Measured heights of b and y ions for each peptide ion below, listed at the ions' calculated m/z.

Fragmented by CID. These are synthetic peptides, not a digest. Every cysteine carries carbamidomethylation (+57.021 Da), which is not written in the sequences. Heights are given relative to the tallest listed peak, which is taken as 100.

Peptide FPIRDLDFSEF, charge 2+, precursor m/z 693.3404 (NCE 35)
245.128, 1 [b2]; 295.129, 6 [y2]; 358.213, 2 [b3]
382.161, 9 [y3]; 429.229, 5 [b7^2]; 502.764, 6 [b8^2]
514.314, 8 [b4]; 529.229, 12 [y4]; 546.280, 8 [b9^2]
610.801, 100 [b10^2]; 619.806, 17 [y10^2]; 629.341, 5 [b5]
644.256, 5 [y5]; 742.425, 21 [b6]; 757.340, 1 [y6]
857.452, 43 [b7]; 872.367, 1 [y7]; 1004.520, 50 [b8]
1028.468, 5 [y8]; 1091.552, 30 [b9]; 1141.552, 5 [y9]
1220.595, 17 [b10]; 1238.605, 2 [y10]

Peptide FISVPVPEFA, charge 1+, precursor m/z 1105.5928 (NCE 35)
447.260, 1 [b4]; 463.219, 46 [y4]; 544.313, 2 [b5]
643.381, 10 [b6]; 659.340, 100 [y6]; 758.408, 6 [y7]
845.440, 7 [y8]; 869.477, 3 [b8]; 1016.545, 5 [b9]

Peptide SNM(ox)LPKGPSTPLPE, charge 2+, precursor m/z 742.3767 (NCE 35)
245.113, 49 [y2]; 349.118, 9 [b3]; 358.197, 1 [y3]
455.250, 24 [y4]; 462.202, 16 [b4]; 463.253, 4 [y9^2]
556.298, 7 [y5]; 559.254, 3 [b5]; 563.782, 3 [b11^2]
568.322, 5 [y11^2]; 620.324, 16 [b12^2]; 641.839, 8 [y12^2]
643.330, 7 [y6]; 668.850, 9 [b13^2]; 687.349, 7 [b6]
698.861, 12 [y13^2]; 797.404, 7 [y8]; 841.424, 1 [b8]
925.499, 2 [y9]; 928.456, 7 [b9]; 1022.552, 44 [y10]
1029.503, 48 [b10]; 1135.636, 7 [y11]; 1239.640, 100 [b12]

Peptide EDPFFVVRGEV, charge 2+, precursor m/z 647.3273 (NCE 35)
245.077, 3 [b2]; 304.150, 2 [y3]; 460.251, 25 [y4]
489.198, 3 [b4]; 495.756, 1 [b8^2]; 524.267, 2 [b9^2]
525.293, 100 [y9^2]; 559.320, 47 [y5]; 582.806, 2 [y10^2]
588.788, 18 [b10^2]; 636.266, 11 [b5]; 658.388, 34 [y6]
735.335, 13 [b6]; 805.457, 24 [y7]; 834.403, 11 [b7]
952.525, 3 [y8]; 990.504, 9 [b8]; 1047.526, 2 [b9]
1049.578, 11 [y9]; 1176.568, 2 [b10]

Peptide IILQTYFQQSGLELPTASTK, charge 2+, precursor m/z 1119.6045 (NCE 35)
335.193, 5 [y3]; 406.230, 3 [y4]; 468.318, 2 [b4]
507.277, 4 [y5]; 569.366, 2 [b5]; 604.330, 100 [y6]
717.414, 56 [y7]; 732.429, 7 [b6]; 846.457, 33 [y8]
879.497, 7 [b7]; 885.949, 1 [y16^2]; 949.978, 11 [y17^2]
959.541, 10 [y9]; 1006.520, 21 [y18^2]; 1007.556, 11 [b8]
1016.562, 37 [y10]; 1103.594, 39 [y11]; 1135.615, 8 [b9]
1222.647, 13 [b10]; 1231.653, 22 [y12]; 1279.668, 5 [b11]
1359.711, 24 [y13]; 1392.752, 21 [b12]; 1506.780, 36 [y14]
1521.795, 39 [b13]; 1634.879, 65 [b14]; 1669.843, 13 [y15]
1731.932, 1 [b15]; 1770.891, 10 [y16]; 1832.979, 3 [b16]
1898.949, 2 [y17]; 1904.016, 11 [b17]; 1991.048, 3 [b18]

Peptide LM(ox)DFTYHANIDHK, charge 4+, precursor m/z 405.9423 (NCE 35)
142.589, 21 [y2^2]; 147.113, 8 [y1]; 171.432, 3 [y4^3]
200.103, 3 [y3^2]; 233.126, 2 [y6^3]; 256.645, 5 [y4^2]
261.127, 18 [b2]; 278.812, 11 [y7^3]; 284.172, 35 [y2]
313.666, 3 [y5^2]; 333.167, 10 [y8^3]; 349.185, 21 [y6^2]
366.849, 6 [y9^3]; 376.154, 19 [b3]; 399.199, 37 [y3]
415.872, 16 [y10^3]; 417.714, 21 [y7^2]; 454.214, 31 [y11^3]
462.700, 10 [b7^2]; 492.219, 31 [b12^3]; 498.218, 61 [b8^2]
499.246, 76 [y8^2]; 503.226, 84 [y12^3]; 512.283, 10 [y4]
523.222, 32 [b4]; 549.770, 100 [y9^2]; 555.240, 53 [b9^2]
611.782, 10 [b10^2]; 623.304, 19 [y10^2]; 624.270, 10 [b5]
626.326, 8 [y5]; 669.295, 21 [b11^2]; 680.818, 6 [y11^2]
697.363, 11 [y6]

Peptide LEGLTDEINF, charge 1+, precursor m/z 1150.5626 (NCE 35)
393.213, 1 [y3]; 413.239, 6 [b4]; 514.287, 4 [b5]
629.314, 35 [b6]; 637.283, 10 [y5]; 738.330, 12 [y6]
758.357, 60 [b7]; 851.415, 2 [y7]; 871.441, 100 [b8]
908.436, 22 [y8]; 985.484, 62 [b9]; 1037.479, 2 [y9]

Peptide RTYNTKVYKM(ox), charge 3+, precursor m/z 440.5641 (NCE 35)
129.582, 24 [b2^2]; 166.053, 59 [y1]; 258.156, 6 [b2]
278.644, 12 [y4^2]; 294.148, 24 [y2]; 342.691, 18 [y5^2]
382.706, 6 [b6^2]; 393.215, 24 [y6^2]; 421.219, 29 [b3]
432.240, 53 [b7^2]; 457.212, 59 [y3]; 513.772, 12 [b8^2]
535.262, 41 [b4]; 556.280, 100 [y4]; 577.819, 94 [b9^2]
636.310, 53 [b5]; 684.375, 18 [y5]; 764.405, 18 [b6]
863.473, 12 [b7]; 1026.537, 6 [b8]

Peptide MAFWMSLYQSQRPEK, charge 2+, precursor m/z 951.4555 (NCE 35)
350.153, 14 [b3]; 373.208, 17 [y3]; 436.733, 6 [y7^2]
529.309, 17 [y4]; 536.233, 17 [b4]; 574.807, 3 [y9^2]
618.323, 9 [y10^2]; 657.368, 23 [y5]; 667.273, 23 [b5]
683.843, 14 [y11^2]; 744.400, 54 [y6]; 754.305, 9 [b6]
765.355, 17 [b12^2]; 776.882, 31 [y12^2]; 813.881, 3 [b13^2]
850.417, 49 [y13^2]; 867.389, 23 [b7]; 872.458, 63 [y7]
878.403, 34 [b14^2]; 885.935, 49 [y14^2]; 1030.453, 23 [b8]
1035.522, 100 [y8]; 1148.606, 34 [y9]; 1158.511, 14 [b9]
1235.638, 94 [y10]; 1245.543, 9 [b10]; 1366.678, 57 [y11]
1373.602, 6 [b11]; 1529.703, 57 [b12]; 1552.758, 9 [y12]
1755.798, 11 [b14]